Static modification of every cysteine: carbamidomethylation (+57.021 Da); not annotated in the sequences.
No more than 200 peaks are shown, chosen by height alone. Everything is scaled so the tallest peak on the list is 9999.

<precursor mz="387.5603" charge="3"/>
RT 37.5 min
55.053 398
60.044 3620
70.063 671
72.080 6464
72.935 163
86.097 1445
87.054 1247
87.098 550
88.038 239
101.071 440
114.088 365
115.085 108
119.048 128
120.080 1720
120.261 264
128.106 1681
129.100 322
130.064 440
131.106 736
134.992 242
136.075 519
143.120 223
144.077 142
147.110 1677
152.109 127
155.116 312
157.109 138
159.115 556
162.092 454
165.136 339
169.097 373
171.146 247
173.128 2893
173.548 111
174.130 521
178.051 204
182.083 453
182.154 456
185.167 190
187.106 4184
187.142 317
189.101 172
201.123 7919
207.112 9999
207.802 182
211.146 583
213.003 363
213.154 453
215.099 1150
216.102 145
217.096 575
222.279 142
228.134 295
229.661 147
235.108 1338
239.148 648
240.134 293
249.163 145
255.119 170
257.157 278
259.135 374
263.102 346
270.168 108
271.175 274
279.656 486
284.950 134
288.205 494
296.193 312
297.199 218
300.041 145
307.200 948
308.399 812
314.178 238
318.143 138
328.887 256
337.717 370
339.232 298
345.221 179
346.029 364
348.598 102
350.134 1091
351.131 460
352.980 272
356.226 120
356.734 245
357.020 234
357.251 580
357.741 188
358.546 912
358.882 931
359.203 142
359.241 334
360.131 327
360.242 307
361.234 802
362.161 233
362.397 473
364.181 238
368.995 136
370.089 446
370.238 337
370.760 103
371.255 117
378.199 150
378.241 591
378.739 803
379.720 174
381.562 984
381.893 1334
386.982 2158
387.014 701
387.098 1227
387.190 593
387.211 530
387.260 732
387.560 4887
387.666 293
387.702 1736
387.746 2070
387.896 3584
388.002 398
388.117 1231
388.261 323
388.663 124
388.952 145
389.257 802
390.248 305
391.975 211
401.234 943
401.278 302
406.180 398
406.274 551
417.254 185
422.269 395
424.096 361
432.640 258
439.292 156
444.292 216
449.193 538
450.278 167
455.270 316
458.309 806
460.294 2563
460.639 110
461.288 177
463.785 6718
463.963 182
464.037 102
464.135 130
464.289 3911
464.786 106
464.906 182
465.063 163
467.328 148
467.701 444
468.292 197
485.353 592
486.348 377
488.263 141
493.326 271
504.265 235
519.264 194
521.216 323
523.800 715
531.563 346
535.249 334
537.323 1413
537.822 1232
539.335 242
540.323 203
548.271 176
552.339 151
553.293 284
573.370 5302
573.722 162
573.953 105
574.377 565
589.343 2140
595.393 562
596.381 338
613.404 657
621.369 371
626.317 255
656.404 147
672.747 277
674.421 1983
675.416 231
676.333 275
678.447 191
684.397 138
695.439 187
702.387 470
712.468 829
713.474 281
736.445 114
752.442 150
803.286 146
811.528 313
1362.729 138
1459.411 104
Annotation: y3 +PLK 357.251, y4 +K 485.353, y5 +Q 613.404, y5^2+ 307.200, y6 +V 712.468, y6^2+ 356.734, y7 +V 811.528, y7^2+ 406.274, y8^2+ +D 463.785, y9^2+ +F 537.323, b2 +SF 235.108, b3 +D 350.134, b5 +VV 548.271, b6 +Q 676.333, y5-17 596.381, y6-17 695.439, y8-17^2+ 455.270, b2-18 217.096, a1 60.044, a2 207.112, precursor-18^3+ 381.562, precursor^3+ 387.560, immonium P 70.063, immonium V 72.080, immonium L/I 86.097, immonium D 88.038, immonium Q 101.071, immonium F 120.080, precursor-18^3+ isotope 381.893, y9^2+ isotope 537.822, y6 isotope 713.474
Match: SFDVVQKPLK (confidence 0.99)
Modified residues: none
Monoisotopic mass: 1159.6601 Da
Explained intensity: 34%
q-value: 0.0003
Source protein: Zinc finger CCCH domain-containing protein 3 (L484_009826, W9SF52)
Residues: 394-403
Order not fixed by the main ion series: P8-K10
Likely interfering peptide: LTRPAYVALR (3+), giving y2 288.205, y3 359.241, y4 458.309, b4 468.292, y5 621.369

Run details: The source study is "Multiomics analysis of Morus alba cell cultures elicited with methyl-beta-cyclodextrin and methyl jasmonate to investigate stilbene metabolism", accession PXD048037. The sample was obtained from Morus alba. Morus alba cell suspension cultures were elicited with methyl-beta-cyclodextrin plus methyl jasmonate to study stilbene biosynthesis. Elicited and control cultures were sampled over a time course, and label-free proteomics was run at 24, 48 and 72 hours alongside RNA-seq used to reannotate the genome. Sample details: material: suspension culture cells; extract: total protein, phenol extraction, tryptic digest; treatment: control (unelicited); time: 72 h. Enzyme used for proteolysis: trypsin. The instrument in this experiment was 6550 iFunnel Q-TOF LC/MS; ions were fragmented by CID.